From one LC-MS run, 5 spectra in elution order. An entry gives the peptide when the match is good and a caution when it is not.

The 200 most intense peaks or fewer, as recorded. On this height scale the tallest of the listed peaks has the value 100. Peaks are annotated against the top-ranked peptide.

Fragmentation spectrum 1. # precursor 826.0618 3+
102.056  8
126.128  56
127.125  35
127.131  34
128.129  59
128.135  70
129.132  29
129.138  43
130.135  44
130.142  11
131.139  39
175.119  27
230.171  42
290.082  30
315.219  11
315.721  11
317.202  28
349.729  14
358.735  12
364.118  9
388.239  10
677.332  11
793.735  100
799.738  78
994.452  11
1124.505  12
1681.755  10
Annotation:
102.056	imm. E
126.128	reporter ion
127.125	reporter ion
127.131	reporter ion
128.129	reporter ion
128.135	reporter ion
129.132	reporter ion
129.138	reporter ion
130.135	reporter ion
130.142	reporter ion
131.139	reporter ion
175.119	y1
230.171	cleaved tag
315.219	y3^2+
317.202	b1
349.729	y4-98^2+
388.239	b2
677.332	b5
994.452	b8
1681.755	y12-17
Ranking:
* (+229.16)-SASSDTSEELNSQDS(+79.97)PK(+229.16)R (confidence 80%)
* (+229.16)-SASSDTSEELNS(+79.97)QDSPK(+229.16)R (confidence 5%)

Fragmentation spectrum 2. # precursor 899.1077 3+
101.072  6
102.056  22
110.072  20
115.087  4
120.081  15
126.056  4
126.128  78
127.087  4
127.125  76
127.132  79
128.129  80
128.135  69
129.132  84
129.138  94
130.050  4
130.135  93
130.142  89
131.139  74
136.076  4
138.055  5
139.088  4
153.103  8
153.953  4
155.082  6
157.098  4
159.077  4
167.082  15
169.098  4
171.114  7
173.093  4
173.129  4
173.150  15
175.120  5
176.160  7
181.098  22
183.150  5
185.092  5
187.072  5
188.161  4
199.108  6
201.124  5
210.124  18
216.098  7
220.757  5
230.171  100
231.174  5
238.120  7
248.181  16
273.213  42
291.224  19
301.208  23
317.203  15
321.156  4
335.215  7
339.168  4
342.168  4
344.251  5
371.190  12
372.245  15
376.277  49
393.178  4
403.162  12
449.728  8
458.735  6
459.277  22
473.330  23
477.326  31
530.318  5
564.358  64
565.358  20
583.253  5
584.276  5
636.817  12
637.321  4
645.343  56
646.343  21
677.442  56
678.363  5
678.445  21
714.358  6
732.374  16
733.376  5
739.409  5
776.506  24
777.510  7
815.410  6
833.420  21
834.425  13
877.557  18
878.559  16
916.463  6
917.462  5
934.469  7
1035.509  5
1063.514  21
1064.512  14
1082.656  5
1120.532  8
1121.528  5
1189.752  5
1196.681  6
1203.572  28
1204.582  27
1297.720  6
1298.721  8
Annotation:
102.056	imm. E
120.081	imm. F
126.128	reporter ion
127.125	reporter ion
127.132	reporter ion
128.129	reporter ion
128.135	reporter ion
129.132	reporter ion
129.138	reporter ion
130.135	reporter ion
130.142	reporter ion
131.139	reporter ion
159.077	internal-AS
171.114	internal-PT-28
173.129	internal-TV-28
181.098	internal-PT-18
187.072	internal-AD
199.108	internal-PT
201.124	internal-TV
230.171	cleaved tag
231.174	cleaved tag isotope
273.213	a1
301.208	b1
344.251	a2
372.245	b2
376.277	y1
459.277	b3
477.326	y2
530.318	b4
564.358	y3
565.358	y3 isotope
645.343	b5
646.343	b5 isotope
677.442	y4
678.445	y4 isotope
714.358	b6-18
732.374	b6
733.376	b6 isotope
739.409	y12-98^2+
776.506	y5
777.510	y5 isotope
815.410	b7-18
833.420	b7
834.425	b7 isotope
877.557	y6
878.559	y6 isotope
916.463	b8-18
917.462	b8-18 isotope
934.469	b8
1063.514	b9
1064.512	b9 isotope
1120.532	b10
1121.528	b10 isotope
1196.681	y9
1203.572	b11-98
1204.582	b11-98 isotope
1297.720	y10
1298.721	y10 isotope
Ranking:
* (+229.16)-AASADSTTEGT(+79.97)PTDGFTVLSTK(+229.16) (confidence 95%)

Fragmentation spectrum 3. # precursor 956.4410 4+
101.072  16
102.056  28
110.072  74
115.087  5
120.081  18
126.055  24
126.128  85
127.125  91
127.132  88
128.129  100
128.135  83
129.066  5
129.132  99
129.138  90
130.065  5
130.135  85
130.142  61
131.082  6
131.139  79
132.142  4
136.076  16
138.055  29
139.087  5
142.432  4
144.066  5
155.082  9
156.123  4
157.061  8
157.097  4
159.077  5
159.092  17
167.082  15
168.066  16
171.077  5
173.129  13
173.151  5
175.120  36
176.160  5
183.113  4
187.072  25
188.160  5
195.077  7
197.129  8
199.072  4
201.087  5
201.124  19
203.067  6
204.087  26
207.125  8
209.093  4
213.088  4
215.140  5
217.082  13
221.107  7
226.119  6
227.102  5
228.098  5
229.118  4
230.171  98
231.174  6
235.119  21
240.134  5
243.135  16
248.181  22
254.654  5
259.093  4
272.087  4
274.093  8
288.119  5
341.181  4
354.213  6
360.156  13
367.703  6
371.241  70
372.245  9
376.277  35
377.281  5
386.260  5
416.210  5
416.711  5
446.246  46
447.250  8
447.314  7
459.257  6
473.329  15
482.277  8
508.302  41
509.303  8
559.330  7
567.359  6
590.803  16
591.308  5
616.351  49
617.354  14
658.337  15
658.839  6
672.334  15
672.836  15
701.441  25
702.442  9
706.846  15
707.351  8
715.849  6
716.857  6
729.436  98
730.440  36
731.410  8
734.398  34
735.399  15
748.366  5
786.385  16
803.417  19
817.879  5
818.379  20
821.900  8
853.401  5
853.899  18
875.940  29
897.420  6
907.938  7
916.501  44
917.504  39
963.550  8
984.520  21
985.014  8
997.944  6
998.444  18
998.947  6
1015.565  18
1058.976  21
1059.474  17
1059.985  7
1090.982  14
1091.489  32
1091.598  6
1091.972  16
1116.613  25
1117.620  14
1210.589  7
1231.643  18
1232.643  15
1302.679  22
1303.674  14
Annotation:
101.072	internal-GA-28
102.056	imm. E
110.072	imm. H
126.128	reporter ion
127.125	reporter ion
127.132	reporter ion
128.129	reporter ion
128.135	reporter ion
129.066	internal-GA
129.132	reporter ion
129.138	reporter ion
130.135	reporter ion
130.142	reporter ion
131.082	internal-AS-28
131.139	reporter ion
132.142	reporter ion isotope
136.076	imm. Y
159.077	internal-AS
173.129	internal-TV-28
175.120	y1
183.113	internal-TV-18
187.072	internal-DA
197.129	internal-PV
199.072	internal-DT-18
201.087	internal-EA
201.124	internal-TV
203.067	internal-SD
207.125	internal-PH-28
209.093	internal-PE-18
215.140	internal-LE-28
217.082	internal-DT
227.102	internal-PE
229.118	internal-DI
230.171	cleaved tag
231.174	cleaved tag isotope
235.119	internal-PH
243.135	internal-LE
254.654	y4^2+
288.119	internal-ADT
354.213	y3-17
367.703	y6^2+
371.241	y3
372.245	y3 isotope
446.246	b2
447.250	b2 isotope
482.277	b7^2+
508.302	y4
509.303	y4 isotope
559.330	b3
590.803	b9^2+
591.308	b9^2+ isotope
616.351	b4
617.354	b4 isotope
672.334	b10^2+
672.836	b10^2+ isotope
701.441	a5
702.442	a5 isotope
706.846	b11-18^2+
707.351	b11-18^2+ isotope
715.849	b11^2+
729.436	b5
730.440	b5 isotope
734.398	y6
735.399	y6 isotope
803.417	y7-98
817.879	b13^2+
821.900	y14^2+
853.401	b14^2+
916.501	y8-98
917.504	y8-98 isotope
963.550	b7
997.944	b17^2+
1015.565	y9-98
1090.982	b19^2+
1091.489	b19^2+ isotope
1116.613	y10-98
1117.620	y10-98 isotope
1231.643	y11-98
1232.643	y11-98 isotope
1302.679	y12-98
1303.674	y12-98 isotope
Ranking:
* (+229.16)-TDIGLPHC(+57.02)GYSM(+15.99)GASSDADLEADTVLS(+79.97)PEHPVR (confidence 99%)

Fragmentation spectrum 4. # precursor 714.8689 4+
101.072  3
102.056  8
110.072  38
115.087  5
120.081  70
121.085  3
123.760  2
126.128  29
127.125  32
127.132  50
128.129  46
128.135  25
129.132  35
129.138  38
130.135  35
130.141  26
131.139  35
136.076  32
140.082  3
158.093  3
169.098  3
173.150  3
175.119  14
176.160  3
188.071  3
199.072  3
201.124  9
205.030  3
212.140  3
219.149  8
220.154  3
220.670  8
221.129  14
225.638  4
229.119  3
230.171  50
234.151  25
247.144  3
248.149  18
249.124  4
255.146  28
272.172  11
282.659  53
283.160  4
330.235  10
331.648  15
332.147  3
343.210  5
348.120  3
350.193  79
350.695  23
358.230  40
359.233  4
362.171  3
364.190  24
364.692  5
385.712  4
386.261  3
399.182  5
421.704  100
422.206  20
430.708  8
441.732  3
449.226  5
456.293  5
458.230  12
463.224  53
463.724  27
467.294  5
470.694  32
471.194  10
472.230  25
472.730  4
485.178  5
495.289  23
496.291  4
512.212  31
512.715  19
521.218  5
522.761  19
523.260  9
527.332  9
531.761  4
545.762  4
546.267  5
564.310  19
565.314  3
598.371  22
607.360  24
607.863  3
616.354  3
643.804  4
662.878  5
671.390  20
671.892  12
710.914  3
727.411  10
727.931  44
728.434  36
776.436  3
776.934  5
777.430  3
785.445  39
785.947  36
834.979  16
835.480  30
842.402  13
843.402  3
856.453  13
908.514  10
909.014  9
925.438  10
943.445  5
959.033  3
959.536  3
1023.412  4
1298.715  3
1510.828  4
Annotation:
101.072	imm. Q
102.056	imm. E
110.072	imm. H
120.081	imm. F
121.085	imm. F isotope
126.128	reporter ion
127.125	reporter ion
127.132	reporter ion
128.129	reporter ion
128.135	reporter ion
129.132	reporter ion
129.138	reporter ion
130.135	reporter ion
130.141	reporter ion
131.139	reporter ion
136.076	imm. Y
158.093	y1-17
169.098	internal-AP
175.119	y1
201.124	internal-DL-28
219.149	internal-FV-28
220.154	internal-FV-28 isotope
221.129	internal-TF-28
229.119	internal-DL
230.171	cleaved tag
247.144	internal-FV
248.149	b2^2+
249.124	internal-TF
255.146	y2-17
272.172	y2
282.659	b3-98^2+
283.160	b3-98^2+ isotope
330.235	a1
331.648	b3^2+
332.147	b3^2+ isotope
343.210	y3
358.230	b1
359.233	b1 isotope
362.171	internal-FVD
364.190	b4-98^2+
364.692	b4-98^2+ isotope
421.704	b5-98^2+
422.206	b5-98^2+ isotope
456.293	y4
463.224	internal-DTFV
467.294	a2
470.694	b5^2+
471.194	b5^2+ isotope
472.230	b6-98^2+
472.730	b6-98^2+ isotope
495.289	b2
496.291	b2 isotope
512.212	b6-18^2+
512.715	b6-18^2+ isotope
521.218	b6^2+
527.332	y5
545.762	b7-98^2+
546.267	b7-98^2+ isotope
564.310	b3-98
565.314	b3-98 isotope
598.371	y6
607.360	y9^2+
607.863	y9^2+ isotope
616.354	internal-K(+229.16)EE
662.878	y10-17^2+
671.390	y10^2+
671.892	y10^2+ isotope
727.411	y7
727.931	y11^2+
728.434	y11^2+ isotope
776.436	y12-18^2+
776.934	y12-17^2+
777.430	y12-17^2+ isotope
785.445	y12^2+
785.947	y12^2+ isotope
834.979	y13^2+
835.480	y13^2+ isotope
842.402	b5-98
843.402	b5-98 isotope
856.453	y8
908.514	y14^2+
909.014	y14^2+ isotope
943.445	b6-98
959.033	y15^2+
959.536	y15^2+ isotope
1023.412	b6-18
Ranking:
* (+229.16)-QHS(+79.97)YDTFVDLQK(+229.16)EEAALAPR (confidence 99%)

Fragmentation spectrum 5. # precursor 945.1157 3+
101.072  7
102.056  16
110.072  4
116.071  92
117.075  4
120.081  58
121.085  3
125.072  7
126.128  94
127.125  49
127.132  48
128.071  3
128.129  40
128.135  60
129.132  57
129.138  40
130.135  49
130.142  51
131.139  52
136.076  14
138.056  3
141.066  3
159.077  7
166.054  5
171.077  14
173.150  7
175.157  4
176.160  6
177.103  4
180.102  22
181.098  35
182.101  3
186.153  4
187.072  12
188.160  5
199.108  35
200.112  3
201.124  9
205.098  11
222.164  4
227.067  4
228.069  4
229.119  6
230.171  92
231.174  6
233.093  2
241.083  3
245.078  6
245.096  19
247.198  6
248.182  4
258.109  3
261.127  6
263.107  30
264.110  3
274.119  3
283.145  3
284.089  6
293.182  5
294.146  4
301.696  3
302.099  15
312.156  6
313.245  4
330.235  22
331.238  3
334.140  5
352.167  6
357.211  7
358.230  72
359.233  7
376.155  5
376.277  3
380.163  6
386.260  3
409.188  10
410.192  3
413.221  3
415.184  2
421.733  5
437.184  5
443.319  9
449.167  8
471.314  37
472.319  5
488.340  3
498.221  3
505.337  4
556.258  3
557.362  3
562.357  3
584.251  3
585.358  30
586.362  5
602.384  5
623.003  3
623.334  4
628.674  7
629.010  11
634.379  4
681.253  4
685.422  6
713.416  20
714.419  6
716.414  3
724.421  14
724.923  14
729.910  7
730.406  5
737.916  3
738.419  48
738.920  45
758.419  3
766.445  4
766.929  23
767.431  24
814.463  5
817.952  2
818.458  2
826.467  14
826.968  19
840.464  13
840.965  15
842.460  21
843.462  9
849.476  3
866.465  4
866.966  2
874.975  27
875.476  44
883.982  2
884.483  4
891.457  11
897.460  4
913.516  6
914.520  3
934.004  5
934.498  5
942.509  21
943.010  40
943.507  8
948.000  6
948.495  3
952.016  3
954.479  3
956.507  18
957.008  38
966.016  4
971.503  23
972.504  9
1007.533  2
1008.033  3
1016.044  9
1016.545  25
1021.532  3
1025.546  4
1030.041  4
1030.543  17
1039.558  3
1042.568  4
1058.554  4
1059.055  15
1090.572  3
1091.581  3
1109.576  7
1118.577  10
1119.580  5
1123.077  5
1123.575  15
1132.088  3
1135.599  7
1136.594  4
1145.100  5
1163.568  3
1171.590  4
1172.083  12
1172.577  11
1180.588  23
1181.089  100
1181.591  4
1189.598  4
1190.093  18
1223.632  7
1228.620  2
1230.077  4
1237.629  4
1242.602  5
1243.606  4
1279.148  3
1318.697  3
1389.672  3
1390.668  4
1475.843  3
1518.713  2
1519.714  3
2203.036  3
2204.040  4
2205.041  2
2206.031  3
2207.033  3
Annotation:
101.072	imm. Q
102.056	imm. E
116.071	y1
117.075	y1 isotope
120.081	imm. F
121.085	imm. F isotope
126.128	reporter ion
127.125	reporter ion
127.132	reporter ion
128.129	reporter ion
128.135	reporter ion
129.132	reporter ion
129.138	reporter ion
130.135	reporter ion
130.142	reporter ion
131.139	reporter ion
136.076	imm. Y
199.108	y2-64
200.112	y2-64 isotope
230.171	cleaved tag
231.174	cleaved tag isotope
245.096	y2-18
263.107	y2
264.110	y2 isotope
284.089	internal-GED-18
302.099	internal-GED
330.235	a1
331.238	a1 isotope
334.140	internal-FGE
358.230	b1
359.233	b1 isotope
376.155	internal-DLM(+15.99)
415.184	internal-GEDL
443.319	a2
449.167	internal-FGED
471.314	b2
472.319	b2 isotope
557.362	a3
562.357	internal-FK(+229.16)G
585.358	b3
586.362	b3 isotope
634.379	internal-EFK(+229.16)
685.422	a4
713.416	b4
714.419	b4 isotope
729.910	b8-17^2+
730.406	b8-17^2+ isotope
738.419	b8^2+
738.920	b8^2+ isotope
758.419	b9-17^2+
766.929	b9^2+
767.431	b9^2+ isotope
814.463	a5
840.464	b10^2+
840.965	b10^2+ isotope
842.460	b5
843.462	b5 isotope
874.975	b11-98^2+
875.476	b11-98^2+ isotope
943.507	a6
954.479	b6-17
956.507	b12-98^2+
957.008	b12-98^2+ isotope
971.503	b6
972.504	b6 isotope
1030.041	b13-98^2+
1058.554	b14-98^2+
1090.572	a7
1091.581	a7 isotope
1118.577	b7
1119.580	b7 isotope
1123.077	b15-98^2+
1180.588	b16-98^2+
1475.843	b8
Ranking:
* (+229.16)-QINQEEFK(+229.16)GFS(+79.97)YFGEDLM(+15.99)P (confidence 99%)

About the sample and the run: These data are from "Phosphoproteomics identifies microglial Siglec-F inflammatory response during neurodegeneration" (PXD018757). The origin of the sample is Mus musculus. Sample details: method: TMT labelled, phosphopeptide enrichment, LC-MS/MS. Cleaved with trypsin. Fragmented by HCD.